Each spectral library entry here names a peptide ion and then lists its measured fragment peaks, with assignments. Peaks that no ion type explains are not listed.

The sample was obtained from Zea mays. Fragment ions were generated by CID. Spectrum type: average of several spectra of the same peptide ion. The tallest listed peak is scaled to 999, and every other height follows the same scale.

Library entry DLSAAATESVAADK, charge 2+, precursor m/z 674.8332
	(201.1170, 209) (a2)
	(298.1326, 231) (b3-18)
	(316.1391, 78) (b3)
	(333.1738, 86) (y3)
	(369.1670, 341) (b4-18)
	(387.1814, 182) (b4)
	(430.2204, 142) (a5)
	(458.2186, 229) (b5)
	(529.2515, 114) (b6)
	(551.7619, 78) (y12-18^2+)
	(590.3061, 203) (y6)
	(612.2849, 174) (b7-18)
	(666.3194, 135) (prec-17^2+)
	(719.3532, 332) (y7)
	(759.3486, 79) (b8)
	(820.3914, 871) (y8)
	(891.4313, 999) (y9)
	(962.4708, 974) (y10)
	(1033.5063, 491) (y11)
	(1120.5349, 549) (y12)
Conf.: secure, 99%